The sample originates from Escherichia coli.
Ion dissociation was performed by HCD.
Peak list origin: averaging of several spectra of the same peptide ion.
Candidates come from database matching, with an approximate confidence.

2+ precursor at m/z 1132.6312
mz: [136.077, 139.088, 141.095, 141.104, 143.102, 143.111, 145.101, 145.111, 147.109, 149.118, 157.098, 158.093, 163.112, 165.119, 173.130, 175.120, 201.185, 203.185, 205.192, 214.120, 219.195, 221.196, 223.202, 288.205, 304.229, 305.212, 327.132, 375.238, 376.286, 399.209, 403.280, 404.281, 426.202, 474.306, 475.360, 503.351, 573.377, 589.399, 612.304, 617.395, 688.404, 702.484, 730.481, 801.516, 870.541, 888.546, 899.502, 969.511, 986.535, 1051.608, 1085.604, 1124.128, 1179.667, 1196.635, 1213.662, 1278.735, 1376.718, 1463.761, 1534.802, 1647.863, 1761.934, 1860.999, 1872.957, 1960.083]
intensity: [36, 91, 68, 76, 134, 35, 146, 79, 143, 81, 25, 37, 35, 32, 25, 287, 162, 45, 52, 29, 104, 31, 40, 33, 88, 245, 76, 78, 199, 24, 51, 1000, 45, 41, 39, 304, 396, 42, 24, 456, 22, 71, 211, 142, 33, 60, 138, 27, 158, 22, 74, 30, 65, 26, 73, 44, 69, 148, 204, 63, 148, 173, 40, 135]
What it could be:
* (+304.21)-VVNIASYQVSPNDVVSIR, secure
Calculated monoisotopic mass: 2263.2479 Da
Explained intensity: 75%
Bonds covered: 16 of 17
Protein's organism: Escherichia coli
Ion assignments: 404.281 = b1; 617.395 = b3; 573.377 = y5; 503.351 = b2; 175.120 = y1; 305.212 = whole tag; 730.481 = b4; 1534.802 = y14; 376.286 = a1; 1860.999 = y17; 986.535 = y9; 1761.934 = y16; 1463.761 = y13; 801.516 = b5; 899.502 = y8; 375.238 = y3; 327.132 = int PND; 1085.604 = y10; 1213.662 = y11; 702.484 = a4; 1376.718 = y12; 1179.667 = b8; 1647.863 = y15; 888.546 = b6; 426.202 = int PNDV; 1278.735 = b9; 589.399 = a3; 474.306 = y4; 475.360 = a2; 158.093 = y1-NH3; 136.077 = Y immonium; 288.205 = y2; 870.541 = b6-H2O; 1124.128 = precursor-NH3 2+; 214.120 = int VN; 969.511 = y9-NH3; 1196.635 = y11-NH3; 612.304 = int PNDVVS; 1051.608 = b7; 688.404 = y6